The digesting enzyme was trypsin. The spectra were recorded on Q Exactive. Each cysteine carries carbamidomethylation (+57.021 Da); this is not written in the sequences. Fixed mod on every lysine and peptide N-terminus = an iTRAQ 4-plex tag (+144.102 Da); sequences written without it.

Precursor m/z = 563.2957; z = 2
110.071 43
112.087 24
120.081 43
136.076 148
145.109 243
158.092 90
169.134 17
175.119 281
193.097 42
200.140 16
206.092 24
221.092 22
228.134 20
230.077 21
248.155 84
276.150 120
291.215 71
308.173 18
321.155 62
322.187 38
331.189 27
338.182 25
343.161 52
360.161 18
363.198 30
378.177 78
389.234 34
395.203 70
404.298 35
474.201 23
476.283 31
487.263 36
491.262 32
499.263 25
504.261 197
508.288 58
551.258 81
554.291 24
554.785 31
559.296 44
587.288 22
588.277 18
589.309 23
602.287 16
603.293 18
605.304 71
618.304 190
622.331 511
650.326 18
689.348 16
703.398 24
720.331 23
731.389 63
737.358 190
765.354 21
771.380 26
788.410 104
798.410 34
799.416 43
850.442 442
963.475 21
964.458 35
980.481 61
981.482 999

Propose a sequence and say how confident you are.
MLDNLGYR, 99%

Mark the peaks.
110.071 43 ?
112.087 24 immonium R-NH3
120.081 43 ?
136.076 148 immonium Y
145.109 243 cleaved tag
158.092 90 y1-NH3
169.134 17 ?
175.119 281 y1
193.097 42 int. GY-CO
200.140 16 int. NL-CO
206.092 24 ?
221.092 22 int. GY
228.134 20 int. NL
230.077 21 int. DN
248.155 84 a1
276.150 120 b1
291.215 71 ?
308.173 18 ?
321.155 62 y2-NH3
322.187 38 ?
331.189 27 ?
338.182 25 y2
343.161 52 int. LDN
360.161 18 ?
363.198 30 ?
378.177 78 y3-NH3
389.234 34 b2
395.203 70 y3
404.298 35 ?
474.201 23 ?
476.283 31 ?
487.263 36 ?
491.262 32 y4-NH3
499.263 25 ?
504.261 197 b3
508.288 58 y4
551.258 81 ?
554.291 24 precursor-H2O^2
554.785 31 precursor-NH3^2
559.296 44 ?
587.288 22 ?
588.277 18 ?
589.309 23 ?
602.287 16 ?
603.293 18 ?
605.304 71 y5-NH3
618.304 190 b4
622.331 511 y5
650.326 18 ?
689.348 16 ?
703.398 24 a5
720.331 23 y6-NH3
731.389 63 b5
737.358 190 y6
765.354 21 ?
771.380 26 b6-NH3
788.410 104 b6
798.410 34 ?
799.416 43 ?
850.442 442 y7
963.475 21 ?
964.458 35 ?
980.481 61 ?
981.482 999 ?